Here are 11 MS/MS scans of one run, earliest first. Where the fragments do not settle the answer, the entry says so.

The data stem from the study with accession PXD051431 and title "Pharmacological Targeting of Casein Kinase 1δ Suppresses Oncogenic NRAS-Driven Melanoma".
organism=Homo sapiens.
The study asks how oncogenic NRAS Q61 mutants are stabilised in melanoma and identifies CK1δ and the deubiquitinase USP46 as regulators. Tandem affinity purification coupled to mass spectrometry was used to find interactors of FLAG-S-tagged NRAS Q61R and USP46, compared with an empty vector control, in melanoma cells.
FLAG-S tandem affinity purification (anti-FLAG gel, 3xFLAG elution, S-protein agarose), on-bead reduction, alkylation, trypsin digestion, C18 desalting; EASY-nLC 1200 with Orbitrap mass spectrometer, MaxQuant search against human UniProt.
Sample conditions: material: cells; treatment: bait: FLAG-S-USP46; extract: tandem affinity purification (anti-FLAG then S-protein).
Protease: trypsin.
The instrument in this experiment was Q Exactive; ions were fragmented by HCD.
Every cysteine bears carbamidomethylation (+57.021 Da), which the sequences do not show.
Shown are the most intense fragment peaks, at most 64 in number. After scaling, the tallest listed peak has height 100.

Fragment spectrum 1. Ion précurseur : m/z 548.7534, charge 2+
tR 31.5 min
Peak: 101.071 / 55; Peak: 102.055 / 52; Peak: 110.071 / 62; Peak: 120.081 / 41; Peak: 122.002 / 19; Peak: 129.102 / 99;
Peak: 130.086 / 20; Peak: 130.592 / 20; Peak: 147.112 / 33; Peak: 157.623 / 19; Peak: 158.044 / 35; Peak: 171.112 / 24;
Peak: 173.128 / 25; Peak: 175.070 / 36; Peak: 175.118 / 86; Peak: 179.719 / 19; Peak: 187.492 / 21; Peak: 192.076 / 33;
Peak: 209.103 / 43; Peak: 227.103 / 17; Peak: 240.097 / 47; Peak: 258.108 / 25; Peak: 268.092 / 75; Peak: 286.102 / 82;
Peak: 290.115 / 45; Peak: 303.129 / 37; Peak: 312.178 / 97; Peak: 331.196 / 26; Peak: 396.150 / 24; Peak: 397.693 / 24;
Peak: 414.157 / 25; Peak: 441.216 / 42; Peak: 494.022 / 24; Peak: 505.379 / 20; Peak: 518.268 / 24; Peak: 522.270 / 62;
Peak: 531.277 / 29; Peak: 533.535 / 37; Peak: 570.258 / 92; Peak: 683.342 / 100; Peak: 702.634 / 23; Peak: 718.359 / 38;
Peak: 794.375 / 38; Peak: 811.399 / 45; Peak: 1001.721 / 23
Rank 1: (fo)-EQQIEEHR
ID confidence: very likely, 85%
Other candidates: none
Monoisotopic mass: 1095.4945 Da | Precursor error: -2.1 ppm | Organism: Homo sapiens | Order not shown by the fragments: none
Identified fragments: 175.118 y1; 312.178 y2; 441.216 y3; 570.258 y4; 683.342 y5; 811.399 y6; 158.044 b1; 286.102 b2; 414.157 b3; 794.375 y6-NH3; 397.693 y6-NH3 2+; 268.092 b2-H2O; 396.150 b3-H2O; 258.108 a2; 101.071 immonium Q; 102.055 immonium E; 110.071 immonium H

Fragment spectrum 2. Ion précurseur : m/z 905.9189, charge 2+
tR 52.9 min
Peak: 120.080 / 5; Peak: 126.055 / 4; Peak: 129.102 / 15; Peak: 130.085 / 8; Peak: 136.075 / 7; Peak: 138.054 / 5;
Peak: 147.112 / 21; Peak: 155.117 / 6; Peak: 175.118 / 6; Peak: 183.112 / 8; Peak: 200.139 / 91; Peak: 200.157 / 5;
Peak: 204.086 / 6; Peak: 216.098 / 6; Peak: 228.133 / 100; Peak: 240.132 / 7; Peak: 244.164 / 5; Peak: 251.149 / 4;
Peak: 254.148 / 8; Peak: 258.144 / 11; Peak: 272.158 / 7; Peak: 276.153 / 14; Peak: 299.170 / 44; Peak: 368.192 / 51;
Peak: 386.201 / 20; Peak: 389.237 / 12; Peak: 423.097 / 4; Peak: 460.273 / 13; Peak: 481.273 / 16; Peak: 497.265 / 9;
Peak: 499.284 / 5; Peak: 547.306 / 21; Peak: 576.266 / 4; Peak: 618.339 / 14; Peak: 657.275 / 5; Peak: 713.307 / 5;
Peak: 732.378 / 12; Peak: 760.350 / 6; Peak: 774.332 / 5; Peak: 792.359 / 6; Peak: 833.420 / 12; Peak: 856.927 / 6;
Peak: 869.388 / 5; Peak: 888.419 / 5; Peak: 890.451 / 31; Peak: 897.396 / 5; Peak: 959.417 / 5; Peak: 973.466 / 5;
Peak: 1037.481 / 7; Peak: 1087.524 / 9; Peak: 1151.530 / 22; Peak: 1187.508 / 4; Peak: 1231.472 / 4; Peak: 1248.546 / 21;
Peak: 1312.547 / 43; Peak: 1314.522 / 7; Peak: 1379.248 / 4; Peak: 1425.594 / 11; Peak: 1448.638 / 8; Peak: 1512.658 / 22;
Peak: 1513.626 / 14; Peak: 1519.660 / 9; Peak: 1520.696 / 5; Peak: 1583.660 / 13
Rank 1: NIASICN(deam)M(ox)GTNASALEK
ID confidence: near certain, 99%
Other candidates: none
Monoisotopic mass: 1809.8237 Da | Precursor error: -0.3 ppm | Organism: Homo sapiens | Order not shown by the fragments: N1-I2, C6-N7
Identified fragments: 147.112 y1; 276.153 y2; 389.237 y3; 460.273 y4; 547.306 y5; 618.339 y6; 732.378 y7; 833.420 y8; 890.451 y9; 1037.481 y10; 1312.547 y12; 713.307 y13 2+; 1512.658 y14; 792.359 y15 2+; 228.133 b2; 299.170 b3; 386.201 b4; 499.284 b5; 774.332 b7; 129.102 y1-H2O; 130.085 y1-NH3; 258.144 y2-H2O; 1248.546 y12-CH4SO; 760.350 y15-CH4SO 2+; 368.192 b4-H2O; 481.273 b5-H2O; 200.139 a2; 897.396 p-NH3 2+; 216.098 int(TN); 254.148 int(IAS-H2O); 272.158 int(IAS); 423.097 int(CN(deam)M(ox))

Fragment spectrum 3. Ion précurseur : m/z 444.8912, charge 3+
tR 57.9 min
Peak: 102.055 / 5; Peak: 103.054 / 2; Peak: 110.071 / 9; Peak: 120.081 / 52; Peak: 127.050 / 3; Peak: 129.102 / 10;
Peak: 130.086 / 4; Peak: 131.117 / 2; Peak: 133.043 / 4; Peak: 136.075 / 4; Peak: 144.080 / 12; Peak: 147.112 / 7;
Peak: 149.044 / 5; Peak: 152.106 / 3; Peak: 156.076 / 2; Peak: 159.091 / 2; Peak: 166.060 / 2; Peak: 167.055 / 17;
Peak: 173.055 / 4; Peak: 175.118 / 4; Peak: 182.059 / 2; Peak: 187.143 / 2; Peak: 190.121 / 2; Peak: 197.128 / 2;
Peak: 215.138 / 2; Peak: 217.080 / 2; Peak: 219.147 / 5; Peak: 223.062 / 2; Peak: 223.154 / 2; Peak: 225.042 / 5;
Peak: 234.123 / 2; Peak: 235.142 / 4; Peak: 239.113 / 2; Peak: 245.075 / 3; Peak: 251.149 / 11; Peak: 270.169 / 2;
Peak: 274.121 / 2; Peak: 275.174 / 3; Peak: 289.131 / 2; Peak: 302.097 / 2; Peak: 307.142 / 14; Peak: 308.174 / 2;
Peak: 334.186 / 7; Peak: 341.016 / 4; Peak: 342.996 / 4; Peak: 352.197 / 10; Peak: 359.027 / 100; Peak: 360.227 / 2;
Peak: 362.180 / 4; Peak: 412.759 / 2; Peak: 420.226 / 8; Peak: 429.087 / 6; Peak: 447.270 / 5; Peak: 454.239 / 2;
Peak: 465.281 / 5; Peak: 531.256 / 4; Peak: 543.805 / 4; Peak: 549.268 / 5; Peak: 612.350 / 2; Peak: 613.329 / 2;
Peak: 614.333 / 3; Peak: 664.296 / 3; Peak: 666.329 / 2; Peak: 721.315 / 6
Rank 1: LHTLFGDELCK
ID confidence: near certain, 99%
Other candidates: none
Monoisotopic mass: 1331.6544 Da | Precursor error: -1.9 ppm | Organism: Bos taurus | Specificity: one end was not made by the enzyme | Order not shown by the fragments: L1-H2
Identified fragments: 147.112 y1; 307.142 y2; 420.226 y3; 549.268 y4; 664.296 y5; 721.315 y6; 251.149 b2; 352.197 b3; 465.281 b4; 612.350 b5; 129.102 y1-H2O; 130.086 y1-NH3; 289.131 y2-H2O; 531.256 y4-H2O; 334.186 b3-H2O; 447.270 b4-H2O; 223.154 a2; 302.097 int(GDE); 102.055 immonium E; 110.071 immonium H; 120.081 immonium F; 133.043 immonium C(cam)

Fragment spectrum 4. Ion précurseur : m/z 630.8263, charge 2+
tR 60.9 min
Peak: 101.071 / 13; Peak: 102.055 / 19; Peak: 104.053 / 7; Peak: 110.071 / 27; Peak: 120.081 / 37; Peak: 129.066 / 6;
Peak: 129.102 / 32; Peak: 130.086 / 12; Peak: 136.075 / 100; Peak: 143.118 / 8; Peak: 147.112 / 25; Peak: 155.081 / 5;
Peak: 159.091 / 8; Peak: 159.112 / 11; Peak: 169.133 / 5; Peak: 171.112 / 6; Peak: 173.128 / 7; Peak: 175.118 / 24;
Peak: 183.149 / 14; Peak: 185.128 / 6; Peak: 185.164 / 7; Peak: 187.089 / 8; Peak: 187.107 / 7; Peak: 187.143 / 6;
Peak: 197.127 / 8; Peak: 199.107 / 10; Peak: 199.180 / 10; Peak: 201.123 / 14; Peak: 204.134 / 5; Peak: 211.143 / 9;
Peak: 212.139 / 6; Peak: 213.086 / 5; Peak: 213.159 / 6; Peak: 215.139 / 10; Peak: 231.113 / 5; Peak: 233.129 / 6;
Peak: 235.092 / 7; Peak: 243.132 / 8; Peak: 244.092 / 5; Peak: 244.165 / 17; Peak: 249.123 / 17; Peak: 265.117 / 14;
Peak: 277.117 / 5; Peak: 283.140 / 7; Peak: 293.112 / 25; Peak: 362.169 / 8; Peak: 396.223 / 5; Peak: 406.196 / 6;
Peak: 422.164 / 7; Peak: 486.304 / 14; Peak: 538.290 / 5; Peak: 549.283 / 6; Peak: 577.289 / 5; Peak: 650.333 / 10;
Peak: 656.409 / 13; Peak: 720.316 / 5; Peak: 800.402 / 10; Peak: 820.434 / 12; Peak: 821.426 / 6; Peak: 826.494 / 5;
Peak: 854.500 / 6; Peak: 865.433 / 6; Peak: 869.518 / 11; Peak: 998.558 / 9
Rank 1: (fo)-VAYVSFGPHAGK
ID confidence: long shot, 35%
Other candidates: none
Identified fragments: 147.112 y1; 204.134 y2; 800.402 y8; 199.107 b2; 362.169 b3; 129.102 y1-H2O; 130.086 y1-NH3; 187.107 y2-NH3; 171.112 a2; 110.071 immonium H; 120.081 immonium F; 136.075 immonium Y

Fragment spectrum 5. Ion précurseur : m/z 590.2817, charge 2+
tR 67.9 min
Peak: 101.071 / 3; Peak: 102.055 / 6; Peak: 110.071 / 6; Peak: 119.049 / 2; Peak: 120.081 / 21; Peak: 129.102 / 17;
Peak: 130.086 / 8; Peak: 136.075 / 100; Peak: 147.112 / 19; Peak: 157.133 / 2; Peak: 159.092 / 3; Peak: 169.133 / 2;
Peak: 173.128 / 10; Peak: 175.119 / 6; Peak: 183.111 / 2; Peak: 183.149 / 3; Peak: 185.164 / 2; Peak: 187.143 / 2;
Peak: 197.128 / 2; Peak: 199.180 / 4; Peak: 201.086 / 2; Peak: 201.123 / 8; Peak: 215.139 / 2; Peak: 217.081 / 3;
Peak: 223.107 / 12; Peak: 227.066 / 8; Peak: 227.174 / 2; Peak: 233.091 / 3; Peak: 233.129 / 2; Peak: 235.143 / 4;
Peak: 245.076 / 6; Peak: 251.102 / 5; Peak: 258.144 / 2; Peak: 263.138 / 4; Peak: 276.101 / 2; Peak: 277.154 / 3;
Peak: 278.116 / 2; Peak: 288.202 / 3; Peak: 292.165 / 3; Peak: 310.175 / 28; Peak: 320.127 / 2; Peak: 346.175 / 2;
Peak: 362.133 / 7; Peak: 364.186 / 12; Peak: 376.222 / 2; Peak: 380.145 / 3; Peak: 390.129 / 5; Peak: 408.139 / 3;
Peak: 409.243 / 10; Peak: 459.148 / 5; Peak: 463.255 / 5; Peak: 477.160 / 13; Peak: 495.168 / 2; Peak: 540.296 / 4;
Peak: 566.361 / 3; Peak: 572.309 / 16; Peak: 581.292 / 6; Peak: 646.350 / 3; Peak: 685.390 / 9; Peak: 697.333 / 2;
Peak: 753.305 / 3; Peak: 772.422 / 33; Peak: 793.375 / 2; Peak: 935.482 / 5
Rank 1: (fo)-ESYSIYVYK
ID confidence: very likely, 85%
Other candidates: ES(fo)YSIYVYK, long shot, 5%
Monoisotopic mass: 1178.5496 Da | Precursor error: -0.6 ppm | Order not shown by the fragments: E1-S2
Identified fragments under the best match: 147.112 y1; 310.175 y2; 409.243 y3; 572.309 y4; 685.390 y5; 772.422 y6; 935.482 y7; 245.076 b2; 408.139 b3; 495.168 b4; 129.102 y1-H2O; 130.086 y1-NH3; 292.165 y2-H2O; 227.066 b2-H2O; 390.129 b3-H2O; 477.160 b4-H2O; 753.305 b6-H2O; 217.081 a2; 380.145 a3; 173.128 int(SI-CO); 183.111 int(SI-H2O); 201.123 int(SI); 223.107 int(SY-CO); 233.091 int(SY-H2O); 235.143 int(YV-CO); 251.102 int(SY); 263.138 int(YV); 277.154 int(IY); 346.175 int(YSI-H2O); 364.186 int(YSI); 376.222 int(IYV); 463.255 int(SIYV); 102.055 immonium E; 136.075 immonium Y

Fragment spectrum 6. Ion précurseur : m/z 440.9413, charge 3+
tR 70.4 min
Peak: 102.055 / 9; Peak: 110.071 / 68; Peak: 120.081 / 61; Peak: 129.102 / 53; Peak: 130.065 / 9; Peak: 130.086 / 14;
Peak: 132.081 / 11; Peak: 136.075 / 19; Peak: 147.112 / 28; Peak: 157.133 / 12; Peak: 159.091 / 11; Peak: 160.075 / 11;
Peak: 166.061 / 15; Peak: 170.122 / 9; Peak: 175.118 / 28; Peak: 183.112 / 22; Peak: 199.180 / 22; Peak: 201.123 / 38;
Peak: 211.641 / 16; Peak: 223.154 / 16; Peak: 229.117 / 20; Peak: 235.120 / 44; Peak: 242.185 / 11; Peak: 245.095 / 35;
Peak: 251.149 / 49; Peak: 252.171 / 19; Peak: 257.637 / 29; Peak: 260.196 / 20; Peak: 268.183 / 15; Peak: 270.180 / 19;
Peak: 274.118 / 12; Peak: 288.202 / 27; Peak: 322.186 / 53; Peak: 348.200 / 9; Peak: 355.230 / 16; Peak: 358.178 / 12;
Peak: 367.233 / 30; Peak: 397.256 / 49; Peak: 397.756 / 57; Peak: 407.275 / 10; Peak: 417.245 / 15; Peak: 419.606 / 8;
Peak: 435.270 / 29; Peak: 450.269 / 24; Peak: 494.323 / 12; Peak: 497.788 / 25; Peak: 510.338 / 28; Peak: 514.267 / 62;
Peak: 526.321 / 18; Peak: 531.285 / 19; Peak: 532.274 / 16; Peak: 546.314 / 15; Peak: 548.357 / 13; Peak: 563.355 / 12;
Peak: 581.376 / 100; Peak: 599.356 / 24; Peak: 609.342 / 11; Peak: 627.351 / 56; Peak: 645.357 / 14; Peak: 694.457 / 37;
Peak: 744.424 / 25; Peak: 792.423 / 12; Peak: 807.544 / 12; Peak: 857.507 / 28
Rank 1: (fo)-KLPM(ox)ILALHLK
ID confidence: very likely, 85%
Other candidates: none
Monoisotopic mass: 1319.7999 Da | Precursor error: +1.6 ppm | Order not shown by the fragments: K1-L2
Identified fragments: 147.112 y1; 260.196 y2; 397.256 y3; 510.338 y4; 581.376 y5; 694.457 y6; 807.544 y7; 526.321 y9 2+; 270.180 b2; 367.233 b3; 514.267 b4; 257.637 b4 2+; 627.351 b5; 130.086 y1-NH3; 494.323 y9-CH4SO 2+; 252.171 b2-H2O; 450.269 b4-CH4SO; 563.355 b5-CH4SO; 609.342 b5-H2O; 129.102 a1; 242.185 a2; 599.356 a5; 419.606 p-CH4SO 3+; 223.154 int(LH-CO); 245.095 int(PM(ox)); 251.149 int(LH); 322.186 int(ALH); 358.178 int(LPM(ox)); 435.270 int(LALH); 110.071 immonium H

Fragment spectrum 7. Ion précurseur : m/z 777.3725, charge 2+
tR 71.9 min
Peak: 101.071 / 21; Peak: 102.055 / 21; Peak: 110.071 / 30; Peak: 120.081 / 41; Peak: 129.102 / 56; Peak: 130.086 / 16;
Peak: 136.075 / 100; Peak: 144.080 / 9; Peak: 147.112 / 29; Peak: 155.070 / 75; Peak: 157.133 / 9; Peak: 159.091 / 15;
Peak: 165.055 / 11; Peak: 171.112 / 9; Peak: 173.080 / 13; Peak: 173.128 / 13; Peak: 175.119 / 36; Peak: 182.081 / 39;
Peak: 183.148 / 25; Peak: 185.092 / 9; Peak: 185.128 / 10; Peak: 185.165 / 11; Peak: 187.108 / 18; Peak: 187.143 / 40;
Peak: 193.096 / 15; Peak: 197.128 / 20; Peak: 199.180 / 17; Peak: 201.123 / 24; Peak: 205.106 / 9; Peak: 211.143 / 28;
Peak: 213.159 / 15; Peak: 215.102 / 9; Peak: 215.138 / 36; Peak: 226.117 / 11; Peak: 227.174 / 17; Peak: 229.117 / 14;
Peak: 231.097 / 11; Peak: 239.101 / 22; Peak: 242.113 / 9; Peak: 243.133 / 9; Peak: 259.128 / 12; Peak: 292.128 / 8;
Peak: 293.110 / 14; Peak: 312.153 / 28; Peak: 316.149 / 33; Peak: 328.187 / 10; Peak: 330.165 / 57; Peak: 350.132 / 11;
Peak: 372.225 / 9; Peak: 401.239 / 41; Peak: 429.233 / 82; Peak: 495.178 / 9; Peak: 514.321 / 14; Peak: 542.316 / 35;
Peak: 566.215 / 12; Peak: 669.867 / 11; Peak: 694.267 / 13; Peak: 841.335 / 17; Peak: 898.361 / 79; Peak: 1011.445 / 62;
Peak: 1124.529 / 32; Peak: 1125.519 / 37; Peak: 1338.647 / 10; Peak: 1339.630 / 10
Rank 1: ITDVIIGFQACCR isolated at M+1
ID confidence: very likely, 90%
Other candidates: none
Monoisotopic mass: 1551.7538 Da | Organism: Homo sapiens | Order not shown by the fragments: I1-T2
Identified fragments: 175.119 y1; 495.178 y3; 566.215 y4; 694.267 y5; 841.335 y6; 898.361 y7; 1011.445 y8; 1124.529 y9; 215.138 b2; 330.165 b3; 429.233 b4; 542.316 b5; 197.128 b2-H2O; 312.153 b3-H2O; 187.143 a2; 401.239 a4; 514.321 a5; 316.149 int(TDV); 328.187 int(DVI); 101.071 immonium Q; 120.081 immonium F

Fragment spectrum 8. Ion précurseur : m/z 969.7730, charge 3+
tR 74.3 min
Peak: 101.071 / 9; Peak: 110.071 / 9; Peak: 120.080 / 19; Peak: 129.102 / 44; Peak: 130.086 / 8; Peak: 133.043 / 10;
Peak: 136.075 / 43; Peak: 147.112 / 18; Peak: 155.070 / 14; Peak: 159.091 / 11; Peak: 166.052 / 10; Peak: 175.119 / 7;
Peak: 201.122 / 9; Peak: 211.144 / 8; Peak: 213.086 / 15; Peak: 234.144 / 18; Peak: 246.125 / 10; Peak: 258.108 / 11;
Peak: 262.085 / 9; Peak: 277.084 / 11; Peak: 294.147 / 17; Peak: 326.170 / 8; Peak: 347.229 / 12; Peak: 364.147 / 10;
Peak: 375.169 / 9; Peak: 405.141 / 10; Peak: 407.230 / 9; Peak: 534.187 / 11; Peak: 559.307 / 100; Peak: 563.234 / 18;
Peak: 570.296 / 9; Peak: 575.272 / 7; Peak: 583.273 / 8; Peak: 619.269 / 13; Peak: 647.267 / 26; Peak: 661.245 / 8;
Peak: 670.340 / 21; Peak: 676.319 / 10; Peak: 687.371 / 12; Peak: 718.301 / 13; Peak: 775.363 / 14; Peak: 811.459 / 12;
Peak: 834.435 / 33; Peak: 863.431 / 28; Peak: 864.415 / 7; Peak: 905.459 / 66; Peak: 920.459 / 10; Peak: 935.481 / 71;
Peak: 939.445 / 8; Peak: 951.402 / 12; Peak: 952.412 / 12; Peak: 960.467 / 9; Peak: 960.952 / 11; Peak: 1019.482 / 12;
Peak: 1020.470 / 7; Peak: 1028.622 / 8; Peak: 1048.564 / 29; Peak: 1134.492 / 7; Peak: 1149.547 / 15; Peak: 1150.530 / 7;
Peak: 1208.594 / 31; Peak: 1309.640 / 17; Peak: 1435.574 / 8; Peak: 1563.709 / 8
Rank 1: AGEM(ox)ELKPFN(deam)GEDYTCITFQPDLSK
ID confidence: very likely, 95%
Other candidates: none
Monoisotopic mass: 2906.2990 Da | Precursor error: -0.6 ppm | Organism: Homo sapiens | Order not shown by the fragments: A1-E3, P8-F9, N10-D13, P21-D22
Identified fragments: 147.112 y1; 234.144 y2; 347.229 y3; 559.307 y5; 687.371 y6; 834.435 y7; 935.481 y8; 1048.564 y9; 1208.594 y10; 1309.640 y11; 258.108 b3; 405.141 b4; 534.187 b5; 647.267 b6; 775.363 b7; 1019.482 b9; 718.301 b13 2+; 129.102 y1-H2O; 130.086 y1-NH3; 670.340 y6-NH3; 583.273 b6-CH4SO; 101.071 a2; 619.269 a6; 201.122 int(LS); 213.086 int(PD); 262.085 int(TC); 277.084 int(EM(ox)); 326.170 int(PDL); 375.169 int(TCI); 661.245 int(PFN(deam)GED); 120.080 immonium F; 133.043 immonium C(cam); 136.075 immonium Y

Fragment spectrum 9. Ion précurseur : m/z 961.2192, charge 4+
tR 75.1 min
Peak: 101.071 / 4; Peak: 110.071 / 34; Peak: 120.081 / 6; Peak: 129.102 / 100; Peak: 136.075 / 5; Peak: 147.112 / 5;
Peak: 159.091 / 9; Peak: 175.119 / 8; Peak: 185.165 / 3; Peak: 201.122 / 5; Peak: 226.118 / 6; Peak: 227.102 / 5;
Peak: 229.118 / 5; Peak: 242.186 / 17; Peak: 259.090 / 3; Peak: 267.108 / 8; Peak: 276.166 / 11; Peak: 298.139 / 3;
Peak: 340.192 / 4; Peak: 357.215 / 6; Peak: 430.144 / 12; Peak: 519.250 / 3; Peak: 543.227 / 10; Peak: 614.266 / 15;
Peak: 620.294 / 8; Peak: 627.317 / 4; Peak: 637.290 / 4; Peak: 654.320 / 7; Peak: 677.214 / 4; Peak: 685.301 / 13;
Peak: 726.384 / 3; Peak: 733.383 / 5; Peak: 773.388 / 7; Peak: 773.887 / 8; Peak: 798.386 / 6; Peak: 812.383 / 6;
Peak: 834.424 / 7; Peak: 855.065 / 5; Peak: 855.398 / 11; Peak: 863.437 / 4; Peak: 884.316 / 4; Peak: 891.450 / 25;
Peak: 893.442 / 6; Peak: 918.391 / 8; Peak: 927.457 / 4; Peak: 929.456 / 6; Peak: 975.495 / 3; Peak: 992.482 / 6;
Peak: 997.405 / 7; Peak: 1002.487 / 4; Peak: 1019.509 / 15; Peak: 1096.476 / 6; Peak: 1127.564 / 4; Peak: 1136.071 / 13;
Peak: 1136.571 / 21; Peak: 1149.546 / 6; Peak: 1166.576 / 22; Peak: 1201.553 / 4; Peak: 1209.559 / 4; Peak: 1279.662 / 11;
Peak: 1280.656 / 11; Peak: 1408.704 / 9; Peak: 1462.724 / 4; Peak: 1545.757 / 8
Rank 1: LKN(deam)GNM(ox)NEPAENNKPELTWVHEIFQGTLTNETR
ID confidence: very likely, 90%
Other candidates: none
Monoisotopic mass: 3840.8377 Da | Precursor error: +2.6 ppm | Organism: Homo sapiens | Order not shown by the fragments: L1-K2, G4-E8, P9-K14, P15-V20, N30-E31
Identified fragments: 175.119 y1; 276.166 y2; 519.250 y4; 620.294 y5; 733.383 y6; 834.424 y7; 891.450 y8; 1019.509 y9; 1166.576 y10; 1279.662 y11; 1408.704 y12; 1545.757 y13; 773.388 y13 2+; 1136.071 y19 2+; 1462.724 y25 2+; 975.495 y25 3+; 242.186 b2; 357.215 b3; 918.391 b8; 855.065 b22 3+; 1002.487 y9-NH3; 1149.546 y10-NH3; 1127.564 y19-NH3 2+; 227.102 int(EP); 267.108 int(HE); 298.139 int(EPA); 654.320 int(PAENNK); 726.384 int(PELTWV); 101.071 immonium Q; 110.071 immonium H; 120.081 immonium F; 159.091 immonium W; 773.887 y13 2+ isotope; 855.398 b22 3+ isotope; 1136.571 y19 2+ isotope; 1280.656 y11 isotope

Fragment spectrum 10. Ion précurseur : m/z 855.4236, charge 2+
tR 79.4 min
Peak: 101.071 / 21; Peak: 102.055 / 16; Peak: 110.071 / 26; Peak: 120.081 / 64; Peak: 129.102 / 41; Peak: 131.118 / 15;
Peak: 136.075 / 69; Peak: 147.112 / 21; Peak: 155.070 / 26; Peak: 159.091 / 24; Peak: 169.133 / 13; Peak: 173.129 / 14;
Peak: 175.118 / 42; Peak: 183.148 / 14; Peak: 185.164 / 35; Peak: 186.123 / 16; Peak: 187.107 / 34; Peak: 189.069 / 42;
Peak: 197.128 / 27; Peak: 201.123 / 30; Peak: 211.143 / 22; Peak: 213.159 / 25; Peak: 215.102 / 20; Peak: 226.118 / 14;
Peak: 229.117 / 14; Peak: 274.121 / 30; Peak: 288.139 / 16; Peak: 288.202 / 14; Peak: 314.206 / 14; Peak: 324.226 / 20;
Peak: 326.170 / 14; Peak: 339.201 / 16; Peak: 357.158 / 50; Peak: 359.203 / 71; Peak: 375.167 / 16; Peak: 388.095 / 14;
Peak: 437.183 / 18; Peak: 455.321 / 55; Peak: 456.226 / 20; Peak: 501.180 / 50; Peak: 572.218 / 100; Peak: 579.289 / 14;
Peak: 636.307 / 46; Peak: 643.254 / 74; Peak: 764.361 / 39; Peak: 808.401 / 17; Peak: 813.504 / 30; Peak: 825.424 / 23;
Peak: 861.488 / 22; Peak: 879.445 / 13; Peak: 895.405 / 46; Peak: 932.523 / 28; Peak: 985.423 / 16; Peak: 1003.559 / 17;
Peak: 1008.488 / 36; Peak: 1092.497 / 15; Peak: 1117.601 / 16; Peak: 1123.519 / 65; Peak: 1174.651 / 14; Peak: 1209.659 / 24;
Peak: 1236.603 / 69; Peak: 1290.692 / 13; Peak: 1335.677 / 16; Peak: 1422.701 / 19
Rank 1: GMVSVLDLMQGGYPSR
ID confidence: near certain, 99%
Other candidates: none
Monoisotopic mass: 1708.8277 Da | Precursor error: +2.9 ppm | Organism: Homo sapiens | Specificity: one end was not made by the enzyme | Order not shown by the fragments: G1-M2, G12-Y13, P14-S15
Identified fragments: 175.118 y1; 359.203 y3; 579.289 y5; 636.307 y6; 764.361 y7; 895.405 y8; 1008.488 y9; 1123.519 y10; 1236.603 y11; 1335.677 y12; 1422.701 y13; 189.069 b2; 288.139 b3; 375.167 b4; 357.158 b4-H2O; 456.226 b5-H2O; 101.071 immonium Q; 136.075 immonium Y

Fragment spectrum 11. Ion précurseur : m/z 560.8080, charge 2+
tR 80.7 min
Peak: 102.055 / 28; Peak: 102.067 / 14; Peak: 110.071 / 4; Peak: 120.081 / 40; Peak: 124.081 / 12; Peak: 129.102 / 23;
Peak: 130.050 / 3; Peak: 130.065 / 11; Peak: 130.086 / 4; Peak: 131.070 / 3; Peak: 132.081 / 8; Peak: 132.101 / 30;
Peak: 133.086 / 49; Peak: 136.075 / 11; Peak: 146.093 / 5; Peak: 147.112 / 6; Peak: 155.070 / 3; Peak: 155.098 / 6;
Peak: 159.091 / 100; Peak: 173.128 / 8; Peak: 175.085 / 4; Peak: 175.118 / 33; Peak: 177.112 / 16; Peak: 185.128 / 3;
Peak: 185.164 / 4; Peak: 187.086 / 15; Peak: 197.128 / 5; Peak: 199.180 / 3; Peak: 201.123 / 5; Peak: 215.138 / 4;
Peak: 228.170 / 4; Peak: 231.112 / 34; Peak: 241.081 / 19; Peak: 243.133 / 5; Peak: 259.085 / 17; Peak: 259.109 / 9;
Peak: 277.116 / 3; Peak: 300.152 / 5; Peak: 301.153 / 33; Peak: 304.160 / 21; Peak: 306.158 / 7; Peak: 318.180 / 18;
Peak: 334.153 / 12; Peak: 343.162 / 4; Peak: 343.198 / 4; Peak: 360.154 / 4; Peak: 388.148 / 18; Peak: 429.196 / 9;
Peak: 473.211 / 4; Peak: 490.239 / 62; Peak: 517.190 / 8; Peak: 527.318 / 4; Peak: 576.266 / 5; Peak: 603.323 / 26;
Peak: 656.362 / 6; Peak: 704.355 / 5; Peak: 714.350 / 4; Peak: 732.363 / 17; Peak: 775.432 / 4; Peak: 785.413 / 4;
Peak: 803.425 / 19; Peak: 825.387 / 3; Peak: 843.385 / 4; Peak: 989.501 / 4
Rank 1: VKDALEFWL
ID confidence: very likely, 85%
Other candidates: none
Monoisotopic mass: 1119.5964 Da | Precursor error: +4.5 ppm | Organism: Homo sapiens | Specificity: one end was not made by the enzyme | Order not shown by the fragments: V1-K2, A4-L5
Identified fragments: 132.101 y1; 318.180 y2; 228.170 b2; 343.198 b3; 527.318 b5; 656.362 b6; 803.425 b7; 989.501 b8; 785.413 b7-H2O; 775.432 a7; 300.152 int(DAL); 429.196 int(DALE); 102.055 immonium E; 120.081 immonium F; 159.091 immonium W